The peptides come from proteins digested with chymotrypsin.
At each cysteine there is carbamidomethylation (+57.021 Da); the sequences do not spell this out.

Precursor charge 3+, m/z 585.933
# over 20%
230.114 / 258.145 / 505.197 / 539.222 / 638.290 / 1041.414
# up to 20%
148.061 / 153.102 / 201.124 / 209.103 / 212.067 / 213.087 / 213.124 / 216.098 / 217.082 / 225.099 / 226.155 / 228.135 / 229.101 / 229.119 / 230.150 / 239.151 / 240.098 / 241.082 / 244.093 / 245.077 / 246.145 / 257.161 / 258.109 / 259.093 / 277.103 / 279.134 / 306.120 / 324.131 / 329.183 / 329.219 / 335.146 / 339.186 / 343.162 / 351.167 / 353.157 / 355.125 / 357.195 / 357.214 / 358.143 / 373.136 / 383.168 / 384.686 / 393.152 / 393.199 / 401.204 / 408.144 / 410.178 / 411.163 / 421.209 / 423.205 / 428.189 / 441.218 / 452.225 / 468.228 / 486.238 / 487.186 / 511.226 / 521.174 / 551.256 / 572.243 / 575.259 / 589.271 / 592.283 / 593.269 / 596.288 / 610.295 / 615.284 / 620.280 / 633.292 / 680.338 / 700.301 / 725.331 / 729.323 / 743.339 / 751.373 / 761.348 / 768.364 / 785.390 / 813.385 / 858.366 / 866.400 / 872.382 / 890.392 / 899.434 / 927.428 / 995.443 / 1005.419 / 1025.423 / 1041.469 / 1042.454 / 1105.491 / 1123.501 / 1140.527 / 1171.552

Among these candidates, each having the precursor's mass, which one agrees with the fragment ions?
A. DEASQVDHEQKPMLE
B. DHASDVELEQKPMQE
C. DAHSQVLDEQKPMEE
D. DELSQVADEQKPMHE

DAHSQVLDEQKPMEE (C).

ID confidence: 99%
Fragment matches:
- 148.061: y1+
- 259.093: y2-H2O+
- 277.103: y2+
- 306.120: b3-H2O+
- 324.131: b3+
- 335.146: internal HSQ-H2O
- 353.157: internal HSQ
- 355.125: internal DEQ-H2O
- 357.195: internal KPM
- 358.143: internal PME
- 373.136: internal DEQ
- 383.168: a4+
- 393.152: b4-H2O+
- 408.144: y3+
- 411.163: b4+
- 452.225: internal HSQV
- 486.238: internal KPME
- 487.186: y4-H2O+
- 505.197: y4+
- 511.226: a5+
- 539.222: b5+
- 610.295: a6+
- 615.284: y5-H2O+
- 620.280: b6-H2O+
- 633.292: y5+
- 638.290: b6+
- 743.339: y6-H2O+
- 751.373: b7+
- 761.348: y6+
- 866.400: b8+
- 872.382: y7-H2O+
- 890.392: y7+
- 995.443: b9+
- 1005.419: y8+
- 1105.491: b10-H2O+
- 1123.501: b10+